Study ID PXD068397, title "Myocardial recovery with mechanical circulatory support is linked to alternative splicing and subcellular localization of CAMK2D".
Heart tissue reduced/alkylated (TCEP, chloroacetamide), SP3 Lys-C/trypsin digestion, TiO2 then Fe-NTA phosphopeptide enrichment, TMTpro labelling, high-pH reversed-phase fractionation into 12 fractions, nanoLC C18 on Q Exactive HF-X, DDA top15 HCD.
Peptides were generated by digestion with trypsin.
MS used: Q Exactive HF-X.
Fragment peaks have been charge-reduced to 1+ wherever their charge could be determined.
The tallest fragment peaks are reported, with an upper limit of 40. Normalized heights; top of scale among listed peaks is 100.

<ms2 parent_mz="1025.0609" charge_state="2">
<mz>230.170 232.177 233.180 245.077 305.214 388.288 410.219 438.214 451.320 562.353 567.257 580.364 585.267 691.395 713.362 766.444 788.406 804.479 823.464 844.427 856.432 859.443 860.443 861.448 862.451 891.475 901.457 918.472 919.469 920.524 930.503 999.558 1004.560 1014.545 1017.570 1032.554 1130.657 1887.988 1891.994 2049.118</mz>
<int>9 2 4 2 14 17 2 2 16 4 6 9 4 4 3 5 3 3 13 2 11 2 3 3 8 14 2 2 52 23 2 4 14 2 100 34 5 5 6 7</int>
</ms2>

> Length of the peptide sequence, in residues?
The peptide is 12 residues long.

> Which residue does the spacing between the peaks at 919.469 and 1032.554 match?
The interval measures 113.085 and matches leucine or isoleucine (L/I), residue mass 113.084.

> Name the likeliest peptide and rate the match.
[Acetyl]-ADEEK[TMTpro]LPPGWEK[TMTpro]
Certainty: very high
Alternatives: none in contention

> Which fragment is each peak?
- 245.077: int. DE
- 305.214: tag ion
- 438.214: int. PPGW
- 451.320: y1
- 562.353: y2-H2O
- 567.257: int. PPGWE
- 580.364: y2
- 691.395: int. EEK[TMTpro]
- 766.444: y3
- 804.479: int. EEK[TMTpro]L
- 823.464: y4
- 891.475: a5
- 901.457: b5-H2O
- 919.469: b5
- 920.524: y5
- 999.558: y6-H2O
- 1004.560: a6
- 1014.545: b6-H2O
- 1017.570: y6
- 1032.554: b6
- 1130.657: y7
- 2049.118: precursor

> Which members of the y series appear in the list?
y1, y2, y3, y4, y5, y6 and y7.